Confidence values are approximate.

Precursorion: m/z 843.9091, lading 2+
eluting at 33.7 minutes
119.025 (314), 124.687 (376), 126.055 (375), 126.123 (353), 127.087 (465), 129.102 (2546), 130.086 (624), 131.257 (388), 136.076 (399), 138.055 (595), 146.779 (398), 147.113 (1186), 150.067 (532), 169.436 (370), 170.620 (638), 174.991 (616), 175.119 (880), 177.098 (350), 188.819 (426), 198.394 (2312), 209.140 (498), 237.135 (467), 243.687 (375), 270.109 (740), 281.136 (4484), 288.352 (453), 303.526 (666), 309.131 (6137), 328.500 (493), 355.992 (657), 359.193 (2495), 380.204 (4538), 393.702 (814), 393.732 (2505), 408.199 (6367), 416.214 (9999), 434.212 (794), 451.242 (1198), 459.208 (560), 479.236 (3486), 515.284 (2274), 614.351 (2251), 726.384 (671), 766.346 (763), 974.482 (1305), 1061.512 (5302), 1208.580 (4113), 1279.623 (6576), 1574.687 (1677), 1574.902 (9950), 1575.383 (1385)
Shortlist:
1) GGGHVAFSGTSDVVGPDK | 0.99
Precursor error: +1.6 ppm; Matched intensity: 68%; Neutral mass: 1685.804 Da; Residues whose order the peaks leave open: G1-H4, G9-D12, P16-D17
Identified fragments:
| m/z | ion |
|---|---|
| 129.102 | y(1)-18 |
| 130.086 | y(1)-17 |
| 147.113 | y(1) |
| 209.140 | internal HV-28 |
| 237.135 | internal HV |
| 270.109 | internal GPD |
| 281.136 | a(4) |
| 309.131 | b(4) |
| 359.193 | y(3) |
| 380.204 | a(5) |
| 408.199 | b(5) |
| 416.214 | y(4) |
| 451.242 | a(6) |
| 479.236 | b(6) |
| 515.284 | y(5) |
| 614.351 | y(6) |
| 974.482 | y(10) |
| 1061.512 | y(11) |
| 1208.580 | y(12) |
| 1279.623 | y(13) |

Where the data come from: Sample: Schistosoma mansoni. Sample conditions: material: esophageal fragment; time: adult, 45 days after mouse infection. The peptides come from proteins digested with trypsin.